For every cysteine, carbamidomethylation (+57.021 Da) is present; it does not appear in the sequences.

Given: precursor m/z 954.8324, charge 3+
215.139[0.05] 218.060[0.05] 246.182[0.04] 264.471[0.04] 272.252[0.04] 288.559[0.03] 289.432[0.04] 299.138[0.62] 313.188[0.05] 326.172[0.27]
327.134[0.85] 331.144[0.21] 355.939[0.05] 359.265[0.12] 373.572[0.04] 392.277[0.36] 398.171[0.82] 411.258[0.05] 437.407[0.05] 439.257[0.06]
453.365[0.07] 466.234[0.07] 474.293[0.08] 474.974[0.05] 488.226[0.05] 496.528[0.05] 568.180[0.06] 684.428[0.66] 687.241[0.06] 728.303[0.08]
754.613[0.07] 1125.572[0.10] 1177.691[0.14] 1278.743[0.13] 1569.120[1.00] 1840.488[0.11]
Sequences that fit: {"YYALCGLGGVLSCGLTHTGVVPLDLVK": "90%"}
Mods: only the fixed ones
Theoretical neutral mass: 2861.4820 Da
Explained intensity: 63%
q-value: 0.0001
Organism: Schistosoma mansoni
Precursor neutral mass: 2861.475 Da
Order taken from the database: L4-G6, L7-L15, H17-V21, P22-L23, V26-K27
Fragment assignments:
327.134  b2
398.171  b3
684.428  y6
299.138  a2
326.172  internal-PLD
331.144  internal-LCG
1177.691  y11
1278.743  y12
359.265  y3
474.293  y4
728.303  b6
439.257  internal-PLDL
218.060  internal-CG
215.139  internal-LT
246.182  y2

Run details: Sample source (organism): Schistosoma mansoni. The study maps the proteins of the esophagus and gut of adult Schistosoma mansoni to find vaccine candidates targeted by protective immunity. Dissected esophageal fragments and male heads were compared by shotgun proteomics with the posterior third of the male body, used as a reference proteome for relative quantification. Proteolytic enzyme: trypsin.